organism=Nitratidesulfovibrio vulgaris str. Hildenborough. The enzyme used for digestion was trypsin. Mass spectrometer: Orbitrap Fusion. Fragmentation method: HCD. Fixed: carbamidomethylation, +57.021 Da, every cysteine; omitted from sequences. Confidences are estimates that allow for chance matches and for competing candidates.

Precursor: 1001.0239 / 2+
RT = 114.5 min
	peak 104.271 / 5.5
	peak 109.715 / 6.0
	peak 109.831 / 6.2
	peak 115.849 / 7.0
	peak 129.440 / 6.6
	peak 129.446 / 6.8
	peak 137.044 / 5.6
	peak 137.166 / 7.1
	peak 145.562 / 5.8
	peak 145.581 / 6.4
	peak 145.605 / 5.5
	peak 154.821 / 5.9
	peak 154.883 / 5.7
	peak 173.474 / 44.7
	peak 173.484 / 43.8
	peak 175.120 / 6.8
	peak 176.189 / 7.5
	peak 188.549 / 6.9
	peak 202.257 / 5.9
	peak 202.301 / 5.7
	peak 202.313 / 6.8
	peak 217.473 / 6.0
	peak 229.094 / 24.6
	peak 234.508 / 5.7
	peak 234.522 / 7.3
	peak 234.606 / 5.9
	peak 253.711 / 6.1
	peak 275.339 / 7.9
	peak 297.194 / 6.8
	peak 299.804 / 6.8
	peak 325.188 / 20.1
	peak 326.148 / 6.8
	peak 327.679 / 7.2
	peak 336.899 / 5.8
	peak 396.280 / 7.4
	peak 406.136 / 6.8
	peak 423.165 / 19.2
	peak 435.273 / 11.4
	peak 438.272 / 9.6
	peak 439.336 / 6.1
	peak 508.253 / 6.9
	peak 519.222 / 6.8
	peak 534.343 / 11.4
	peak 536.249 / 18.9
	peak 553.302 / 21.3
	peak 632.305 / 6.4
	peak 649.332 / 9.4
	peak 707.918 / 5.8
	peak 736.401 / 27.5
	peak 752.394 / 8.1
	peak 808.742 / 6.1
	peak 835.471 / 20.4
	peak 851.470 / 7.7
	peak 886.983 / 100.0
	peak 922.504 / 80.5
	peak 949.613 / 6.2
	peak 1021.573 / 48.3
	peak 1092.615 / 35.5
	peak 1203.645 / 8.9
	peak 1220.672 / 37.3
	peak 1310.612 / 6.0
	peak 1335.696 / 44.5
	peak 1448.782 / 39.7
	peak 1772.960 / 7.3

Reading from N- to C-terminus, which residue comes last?
It is arginine (R).

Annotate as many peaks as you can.
886.983: y17²⁺ | 922.504: y8 | 1021.573: y9 | 1335.696: y12 | 1448.782: y13 | 1220.672: y11 | 1092.615: y10 | 736.401: y6 | 229.094: b2 | 553.302: internal PGGLLD | 835.471: y7 | 325.188: internal PGGL | 423.165: b5-NH3 | 536.249: b6-NH3 | 534.343: y4 | 435.273: y3 | 438.272: internal PGGLL | 649.332: b7-NH3 | 1203.645: y11-NH3 | 1772.960: y17 | 326.148: b3 | 175.120: y1

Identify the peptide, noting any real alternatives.
NNPGGLLDQAVSVSDVFLR (99%)

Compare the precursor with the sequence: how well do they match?
The theoretical value, m/z 1001.0236, yields a relative error of +0.3 ppm.

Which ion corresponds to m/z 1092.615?
At m/z 1092.615 the ion is y10, which denotes the last 10 residues (AVSVSDVFLR), charge 1+.

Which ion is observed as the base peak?
The peak at m/z 886.983 is y17²⁺: the last 17 residues (PGGLLDQAVSVSDVFLR), charge 2+.

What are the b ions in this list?
b2 and b3.